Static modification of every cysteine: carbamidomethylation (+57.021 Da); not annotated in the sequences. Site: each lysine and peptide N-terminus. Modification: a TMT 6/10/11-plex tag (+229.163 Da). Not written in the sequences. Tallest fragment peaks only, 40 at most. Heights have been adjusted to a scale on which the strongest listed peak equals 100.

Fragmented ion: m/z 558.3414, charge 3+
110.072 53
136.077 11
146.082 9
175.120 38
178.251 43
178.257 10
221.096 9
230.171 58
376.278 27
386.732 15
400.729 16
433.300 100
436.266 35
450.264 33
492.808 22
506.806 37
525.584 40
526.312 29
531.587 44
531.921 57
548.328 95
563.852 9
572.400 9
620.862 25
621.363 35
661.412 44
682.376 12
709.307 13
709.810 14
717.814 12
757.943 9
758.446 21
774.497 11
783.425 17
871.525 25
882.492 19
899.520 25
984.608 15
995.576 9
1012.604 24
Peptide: SRPETVIIN[Deamidated]GK
Match confidence: firm
Alternative assignments: none close
Mods: deamidation on N9 | Elemental formula: C68[13C]8H131N17[15N]2O22 | Monoisotopic mass: 1671.9925 Da | Mass error: +5.9 ppm | Share of listed intensity explained: 56% | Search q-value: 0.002 | From protein: Amidohydrolase (Dhaf_1389, B8G2C7) | Species: Desulfitobacterium hafniense | Observed mass: 1672.002 Da | Residues whose order the peaks leave open: S1-T5
Labelled peaks:
110.072 53 ?
136.077 11 ?
146.082 9 ?
175.120 38 ?
178.251 43 ?
178.257 10 ?
221.096 9 ?
230.171 58 cleaved tag
376.278 27 y1
386.732 15 ?
400.729 16 b5^2
433.300 100 y2
436.266 35 ?
450.264 33 b6^2
492.808 22 ?
506.806 37 b7^2
525.584 40 ?
526.312 29 ?
531.587 44 ?
531.921 57 ?
548.328 95 y3
563.852 9 ?
572.400 9 ?
620.862 25 b9^2
621.363 35 b9^2 13C
661.412 44 y4
682.376 12 b4-NH3
709.307 13 ?
709.810 14 ?
717.814 12 ?
757.943 9 ?
758.446 21 ?
774.497 11 y5
783.425 17 b5-NH3
871.525 25 a6
882.492 19 b6-NH3
899.520 25 b6
984.608 15 a7
995.576 9 b7-NH3
1012.604 24 b7

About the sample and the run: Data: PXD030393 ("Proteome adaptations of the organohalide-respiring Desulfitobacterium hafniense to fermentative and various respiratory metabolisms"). Organism of origin: Desulfitobacterium hafniense DCB-2. The sample was digested using trypsin. Fragmentation by HCD; spectra measured on Orbitrap Fusion Lumos.